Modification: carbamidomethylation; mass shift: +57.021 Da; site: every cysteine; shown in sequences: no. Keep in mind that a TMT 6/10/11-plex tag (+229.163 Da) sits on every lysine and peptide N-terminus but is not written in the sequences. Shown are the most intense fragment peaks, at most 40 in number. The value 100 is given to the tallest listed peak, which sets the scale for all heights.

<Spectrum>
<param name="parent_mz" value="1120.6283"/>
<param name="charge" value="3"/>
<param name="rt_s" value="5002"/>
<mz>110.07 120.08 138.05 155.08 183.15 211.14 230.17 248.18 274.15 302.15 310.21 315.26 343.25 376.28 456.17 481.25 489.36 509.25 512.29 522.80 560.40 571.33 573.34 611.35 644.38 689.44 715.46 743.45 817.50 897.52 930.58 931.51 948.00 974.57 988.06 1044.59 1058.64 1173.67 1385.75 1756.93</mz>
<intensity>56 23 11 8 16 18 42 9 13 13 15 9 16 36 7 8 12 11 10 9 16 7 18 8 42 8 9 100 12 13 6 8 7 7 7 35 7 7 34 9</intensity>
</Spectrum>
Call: LTEAVPGFPIVLHGGSGIPDDQIQEAIK
Assignment confidence: 99%
Runners-up: none
Modified residues: only the fixed ones
Share of listed intensity explained: 88%
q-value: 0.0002
Precursor neutral mass: 3358.863 Da
Residues whose order the peaks leave open: T2-E3, P6-G7, P9-H13, G14-G17, P19-D20
Fragment annotation: 110.07 (immonium H) | 120.08 (immonium F) | 155.08 (PG internal) | 183.15 (PI-CO internal) | 211.14 (PI internal) | 230.17 (cleaved tag) | 302.15 (PGF internal) | 310.21 (PIV internal) | 315.26 (a1+) | 343.25 (b1+) | 376.28 (y1+) | 456.17 (PDDQ internal) | 489.36 (y2+) | 512.29 (PGFPI internal) | 560.40 (y3+) | 573.34 (b3+) | 611.35 (PGFPIV internal) | 644.38 (b4+) | 689.44 (y4+) | 715.46 (a5+) | 743.45 (b5+) | 817.50 (y5+) | 897.52 (b7+) | 930.58 (y6+) | 931.51 (b17++) | 988.06 (b18++) | 1044.59 (b8+) | 1058.64 (y7+) | 1173.67 (y8+) | 1385.75 (y10+) | 1756.93 (y15+)

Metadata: The protease used was trypsin. Mass spectrometer: Q Exactive. Fragmentation method: HCD.